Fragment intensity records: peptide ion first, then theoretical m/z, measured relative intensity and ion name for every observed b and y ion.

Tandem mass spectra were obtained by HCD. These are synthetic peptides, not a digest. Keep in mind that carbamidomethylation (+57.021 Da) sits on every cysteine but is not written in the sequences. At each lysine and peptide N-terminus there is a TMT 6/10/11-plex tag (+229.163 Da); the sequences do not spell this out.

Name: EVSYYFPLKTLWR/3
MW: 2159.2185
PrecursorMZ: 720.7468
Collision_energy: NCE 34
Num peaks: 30
175.12 579 y1
359.21 529 b1
361.20 120 y2
458.28 290 b2
466.80 50 y5²⁺
474.28 60 y3
523.34 20 y6²⁺
545.31 480 b3
571.87 579 y7²⁺
575.33 140 y4
645.40 260 y8²⁺
708.38 989 b4
726.93 180 y9²⁺
793.46 230 b9²⁺
808.46 130 y10²⁺
843.98 270 b10²⁺
851.98 290 y11²⁺
871.44 999 b5
900.52 260 b11²⁺
901.51 360 y12²⁺
932.59 110 y5
993.56 240 b12²⁺
1018.51 470 b6
1045.67 110 y6
1142.72 889 y7
1228.65 60 b8
1289.79 270 y8
1452.86 150 y9
1615.92 70 y10
1702.95 90 y11

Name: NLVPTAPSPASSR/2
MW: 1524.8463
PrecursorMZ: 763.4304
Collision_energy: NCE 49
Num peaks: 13
175.12 120 y1
262.15 40 y2
344.21 999 b1
349.18 30 y3
457.30 360 b2
517.27 50 y5
556.37 170 b3
604.30 10 y6
701.36 40 y7
754.47 20 b5
772.39 20 y8
825.50 10 b6
970.50 50 y10

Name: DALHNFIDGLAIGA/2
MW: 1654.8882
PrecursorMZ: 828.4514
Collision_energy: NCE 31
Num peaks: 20
260.16 30 y3
331.20 10 y4
345.20 10 b1
416.23 10 b2
520.79 200 b7²⁺
529.32 60 b3
578.30 290 b8²⁺
606.81 999 b9²⁺
663.36 569 b10²⁺
666.38 70 b4
698.87 709 b11²⁺
755.42 40 b12²⁺
780.42 50 b5
783.93 20 b13²⁺
927.49 40 b6
1040.57 30 b7
1155.60 30 b8
1212.62 10 b9
1325.71 10 b10
1396.74 10 b11

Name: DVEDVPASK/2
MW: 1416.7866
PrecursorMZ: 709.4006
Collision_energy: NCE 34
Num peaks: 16
345.20 370 b1
376.28 140 y1
444.27 150 b2
463.31 140 y2
534.34 50 y3
573.31 140 b3
631.40 849 y4
688.34 999 b4
730.47 370 y5
787.40 330 b5
845.49 70 y6
884.46 20 b6
955.49 30 b7
974.54 60 y7
1042.53 10 b8
1073.60 40 y8

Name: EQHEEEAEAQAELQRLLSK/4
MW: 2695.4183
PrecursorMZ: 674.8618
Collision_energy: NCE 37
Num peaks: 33
312.67 639 b3²⁺
359.21 190 b1
376.28 110 y1
377.19 959 b4²⁺
423.29 40 y5²⁺
441.71 919 b5²⁺
463.31 210 y2
487.27 559 b2
506.23 999 b6²⁺
541.75 549 b7²⁺
543.86 230 y7²⁺
576.39 110 y3
606.27 310 b8²⁺
608.38 180 y8²⁺
624.33 340 b3
641.79 120 b9²⁺
643.90 440 y9²⁺
689.48 80 y4
705.82 40 b10²⁺
707.93 360 y10²⁺
737.39 10 y17³⁺
741.34 20 b11²⁺
743.45 569 y11²⁺
753.37 110 b4
807.97 330 y12²⁺
843.49 330 y13²⁺
882.42 40 b5
908.01 170 y14²⁺
972.53 160 y15²⁺
1011.46 40 b6
1037.05 50 y16²⁺
1082.50 20 b7
1211.54 20 b8

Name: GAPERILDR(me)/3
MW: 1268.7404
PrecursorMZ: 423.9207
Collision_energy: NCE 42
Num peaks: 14
189.13 999 y1
287.19 220 b1
304.16 130 y2
343.72 70 y5²⁺
358.23 959 b2
370.72 80 b5²⁺
417.25 290 y3
455.28 20 b3
456.77 20 y7²⁺
492.29 30 y8²⁺
530.33 200 y4
541.31 60 b8²⁺
584.32 140 b4
853.51 30 b6

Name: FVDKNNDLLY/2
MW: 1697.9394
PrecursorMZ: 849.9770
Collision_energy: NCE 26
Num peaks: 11
377.24 40 b1
476.31 40 b2
531.82 20 b5²⁺
588.84 40 b6²⁺
591.33 180 b3
646.36 799 b7²⁺
702.90 519 b8²⁺
759.44 999 b9²⁺
1108.62 130 y7
1223.65 40 y8
1322.72 30 y9

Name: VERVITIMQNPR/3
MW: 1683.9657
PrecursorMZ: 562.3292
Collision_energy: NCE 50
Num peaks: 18
175.12 999 y1
272.17 568 y2
307.69 454 b3²⁺
329.24 613 b1
357.23 114 b4²⁺
386.21 114 y3
413.77 79 b5²⁺
458.28 488 b2
464.29 329 b6²⁺
514.27 159 y4
520.84 227 b7²⁺
586.36 91 b8²⁺
614.38 68 b3
645.31 295 y5
758.40 148 y6
859.45 204 y7
972.53 79 y8
1071.60 57 y9

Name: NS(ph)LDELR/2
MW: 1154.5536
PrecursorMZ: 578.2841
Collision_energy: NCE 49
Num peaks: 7
175.12 999 y1
288.20 719 y2
344.21 280 b1
417.25 300 y3
532.27 30 y4
645.36 20 y5
739.32 10 b4

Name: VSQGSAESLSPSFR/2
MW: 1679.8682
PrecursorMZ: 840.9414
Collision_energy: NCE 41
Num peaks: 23
175.12 999 y1
322.19 200 y2
329.24 829 b1
409.22 60 y3
416.27 430 b2
506.27 509 y4
544.33 230 b3
593.30 250 y5
601.35 270 b4
688.38 440 b5
706.39 130 y6
759.42 410 b6
793.42 420 y7
888.46 460 b7
922.46 100 y8
975.49 529 b8
993.50 120 y9
1080.53 110 y10
1088.58 100 b9
1137.55 220 y11
1175.61 90 b10
1265.61 80 y12
1352.64 400 y13

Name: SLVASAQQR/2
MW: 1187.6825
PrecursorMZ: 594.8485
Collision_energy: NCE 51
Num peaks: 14
175.12 899 y1
303.18 100 y2
317.20 999 b1
430.29 979 b2
431.24 40 y3
502.27 50 y4
529.35 849 b3
589.31 50 y5
600.39 579 b4
660.34 80 y6
687.42 290 b5
758.46 30 b6
759.41 40 y7
872.49 30 y8

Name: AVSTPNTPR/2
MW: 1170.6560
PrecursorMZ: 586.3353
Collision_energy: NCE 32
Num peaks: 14
175.12 270 y1
272.17 210 y2
301.21 460 b1
373.22 70 y3
400.28 300 b2
487.31 220 b3
584.32 320 y5
588.36 999 b4
685.36 120 y6
772.39 559 y7
799.45 390 b6
871.46 569 y8
900.50 599 b7
997.55 150 b8

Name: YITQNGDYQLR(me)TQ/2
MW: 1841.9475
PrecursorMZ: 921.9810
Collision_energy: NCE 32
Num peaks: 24
147.08 30 y1
248.12 170 y2
393.23 999 b1
418.24 80 y3
506.32 819 b2
531.32 80 y4
607.37 290 b3
659.38 60 y5
735.42 240 b4
798.42 210 b11²⁺
822.45 909 y6
848.95 200 b12²⁺
849.47 280 b5
906.49 60 b6
937.47 50 y7
994.50 170 y8
1021.52 699 b7
1108.54 230 y9
1184.58 130 b8
1236.60 160 y10
1312.64 160 b9
1337.64 480 y11
1425.72 100 b10
1450.73 310 y12

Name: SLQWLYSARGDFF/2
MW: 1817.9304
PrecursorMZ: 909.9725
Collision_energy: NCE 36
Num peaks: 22
166.09 20 y1
313.15 80 y2
317.20 490 b1
430.29 360 b2
558.34 659 b3
641.30 40 y5
667.87 190 b9²⁺
696.39 20 b10²⁺
712.34 70 y6
744.42 450 b4
753.90 999 b11²⁺
799.37 120 y7
827.43 70 b12²⁺
857.51 420 b5
962.44 190 y8
1020.57 150 b6
1075.52 180 y9
1107.60 70 b7
1178.64 30 b8
1261.60 170 y10
1389.66 90 y11
1502.74 50 y12